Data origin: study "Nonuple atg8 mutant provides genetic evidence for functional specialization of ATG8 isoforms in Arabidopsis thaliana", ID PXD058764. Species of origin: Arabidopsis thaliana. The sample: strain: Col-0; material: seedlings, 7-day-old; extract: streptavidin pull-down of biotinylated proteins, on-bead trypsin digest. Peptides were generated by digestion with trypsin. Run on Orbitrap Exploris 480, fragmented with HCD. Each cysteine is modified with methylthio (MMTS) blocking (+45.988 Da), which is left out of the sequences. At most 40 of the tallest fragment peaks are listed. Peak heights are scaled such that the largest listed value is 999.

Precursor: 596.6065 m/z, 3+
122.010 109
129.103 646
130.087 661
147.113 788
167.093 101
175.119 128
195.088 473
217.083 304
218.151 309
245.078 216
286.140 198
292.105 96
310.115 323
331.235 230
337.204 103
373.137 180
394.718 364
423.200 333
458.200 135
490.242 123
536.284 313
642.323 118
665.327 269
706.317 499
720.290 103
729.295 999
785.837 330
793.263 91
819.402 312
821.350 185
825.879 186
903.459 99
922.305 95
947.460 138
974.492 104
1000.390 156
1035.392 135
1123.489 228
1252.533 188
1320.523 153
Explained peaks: y1 +K = 147.113, y2 +A = 218.151, y3 +L = 331.235, y6 2+ +RAD = 337.204, y7 2+ +D = 394.718, y8 +D = 903.459, y9 +A = 974.492, y10 +C = 1123.489, y11 +E = 1252.533, y15 2+ = 825.879, b2 +HG = 195.088, b3 +D = 310.115, b4 +L = 423.200, b5 +L = 536.284, b6 +E = 665.327, b9 +CAD = 1000.390, b13 2+ = 729.295, b14 2+ +L = 785.837, b15 2+ +A = 821.350, y1-H2O = 129.103, y1-NH3 = 130.087, b3-H2O = 292.105, b13-H2O 2+ = 720.290, a2 = 167.093, int GDL = 286.140, int ADDR = 458.200
Top candidate: HGDLLECADDRADLAK, high, 99%
Mods: only the fixed ones; Formula: C72H118N22O27S2; Calculated monoisotopic mass: 1786.7978 Da; Mass error: -0.1 ppm; Backbone bonds with an ion: 13 of 15; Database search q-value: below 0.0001; Peptide ends: one end was not made by the enzyme